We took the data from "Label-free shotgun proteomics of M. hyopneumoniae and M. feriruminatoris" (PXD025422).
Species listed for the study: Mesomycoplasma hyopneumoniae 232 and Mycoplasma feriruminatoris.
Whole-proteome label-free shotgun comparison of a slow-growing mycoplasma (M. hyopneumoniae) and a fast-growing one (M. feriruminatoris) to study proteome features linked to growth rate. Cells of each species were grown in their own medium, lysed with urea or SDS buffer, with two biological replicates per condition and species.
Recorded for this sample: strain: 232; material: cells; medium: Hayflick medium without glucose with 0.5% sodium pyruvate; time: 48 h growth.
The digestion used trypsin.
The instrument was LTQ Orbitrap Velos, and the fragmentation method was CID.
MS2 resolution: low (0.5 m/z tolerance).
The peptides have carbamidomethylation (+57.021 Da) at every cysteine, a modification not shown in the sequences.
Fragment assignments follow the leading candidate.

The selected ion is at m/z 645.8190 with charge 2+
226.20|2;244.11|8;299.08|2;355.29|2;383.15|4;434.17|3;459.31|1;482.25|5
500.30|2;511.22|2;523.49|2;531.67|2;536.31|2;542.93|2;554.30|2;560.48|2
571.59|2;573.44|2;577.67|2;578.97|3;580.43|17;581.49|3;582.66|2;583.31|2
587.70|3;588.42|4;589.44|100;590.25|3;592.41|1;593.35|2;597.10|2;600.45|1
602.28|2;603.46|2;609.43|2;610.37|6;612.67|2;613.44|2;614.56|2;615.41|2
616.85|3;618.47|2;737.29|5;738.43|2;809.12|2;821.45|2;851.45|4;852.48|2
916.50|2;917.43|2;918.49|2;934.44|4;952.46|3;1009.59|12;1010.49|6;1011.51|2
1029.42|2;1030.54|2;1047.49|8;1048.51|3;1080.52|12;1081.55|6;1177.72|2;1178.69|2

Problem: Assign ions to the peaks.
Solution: y2 +PK (244.11) | y7 (851.45) | y8 +T (952.46) | y9 +G (1009.59) | y10 +A (1080.52) | y11 +P (1177.72) | y11^2 (589.44) | b10 (1047.49) | y2-H2O (226.20) | y8-H2O (934.44) | y11-H2O^2 (580.43) | b10-H2O (1029.42) | y7 13C (852.48) | y9 13C (1010.49) | b10 13C (1048.51) | y10 13C (1081.55) | y11 13C (1178.69)

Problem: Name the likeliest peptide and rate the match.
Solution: IPAGTNSNYEPK
Confidence in the match: 99%

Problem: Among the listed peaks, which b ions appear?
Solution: b10.

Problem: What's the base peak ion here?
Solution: The peak at m/z 589.44 is assigned to y11^2, which represents the last 11 residues (PAGTNSNYEPK), charge 2+.